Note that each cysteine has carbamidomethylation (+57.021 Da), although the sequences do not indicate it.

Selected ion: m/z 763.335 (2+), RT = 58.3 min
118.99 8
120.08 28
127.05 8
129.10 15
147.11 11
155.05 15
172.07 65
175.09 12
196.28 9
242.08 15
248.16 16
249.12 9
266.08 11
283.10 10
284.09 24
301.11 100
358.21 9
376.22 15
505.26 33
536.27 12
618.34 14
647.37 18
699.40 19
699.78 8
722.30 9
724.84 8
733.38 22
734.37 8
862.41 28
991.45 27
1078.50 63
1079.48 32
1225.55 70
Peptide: NGEFSEEDIEQTK
Est. probability: 99%
Molecular formula: C63H96N16O28 | Cleavages seen: 11 of 12 | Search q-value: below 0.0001 | Protein: Metalloprotease (BATR1942_06230, A0ABM5LWT2) | Position in protein: 344-356 | Organism: Bacillus atrophaeus
Ion assignments: 120.08: F immonium, 129.10: y1-H2O, 147.11: y1, 155.05: b2-NH3, 172.07: b2, 248.16: y2, 283.10: b3-H2O, 284.09: b3-NH3, 301.11: b3, 358.21: y3-H2O, 376.22: y3, 505.26: y4, 618.34: y5, 733.38: y6, 862.41: y7, 991.45: y8, 1078.50: y9, 1225.55: y10

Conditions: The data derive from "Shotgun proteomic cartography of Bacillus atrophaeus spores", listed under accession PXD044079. Sample source (organism): Bacillus atrophaeus ATCC 9372. Sample conditions: strain: ATCC 9372; material: spores; extract: SDS-PAGE single band, trypsin digest. Proteolysis was carried out with trypsin. Mass spectrometer: Q Exactive HF.